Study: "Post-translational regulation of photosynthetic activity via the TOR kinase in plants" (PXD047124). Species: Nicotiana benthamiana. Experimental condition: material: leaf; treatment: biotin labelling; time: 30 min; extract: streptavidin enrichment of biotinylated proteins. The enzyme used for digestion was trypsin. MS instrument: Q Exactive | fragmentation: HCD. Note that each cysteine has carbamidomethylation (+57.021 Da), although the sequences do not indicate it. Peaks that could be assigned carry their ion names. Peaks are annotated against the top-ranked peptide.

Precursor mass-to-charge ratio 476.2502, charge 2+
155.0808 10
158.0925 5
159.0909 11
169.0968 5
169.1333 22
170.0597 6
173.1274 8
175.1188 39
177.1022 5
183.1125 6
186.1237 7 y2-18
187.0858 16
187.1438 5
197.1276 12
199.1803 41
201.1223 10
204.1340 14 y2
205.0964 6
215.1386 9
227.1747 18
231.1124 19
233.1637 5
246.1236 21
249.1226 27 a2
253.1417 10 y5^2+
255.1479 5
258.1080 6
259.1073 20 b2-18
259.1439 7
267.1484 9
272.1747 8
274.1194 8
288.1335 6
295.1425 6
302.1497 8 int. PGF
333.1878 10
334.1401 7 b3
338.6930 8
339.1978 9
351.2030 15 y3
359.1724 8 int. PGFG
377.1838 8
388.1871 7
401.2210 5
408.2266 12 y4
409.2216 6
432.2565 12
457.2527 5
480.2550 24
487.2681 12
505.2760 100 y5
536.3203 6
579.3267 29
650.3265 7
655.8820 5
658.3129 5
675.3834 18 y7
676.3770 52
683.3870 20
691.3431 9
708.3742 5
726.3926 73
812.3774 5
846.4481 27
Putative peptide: EFGLPGFGK - high, 99%
Elemental formula: C46H66N10O12; Monoisotopic mass: 950.4862 Da; Matched intensity: 27%; Cleavages seen: 6 of 8; Order not shown by the fragments: E1-F2, G8-K9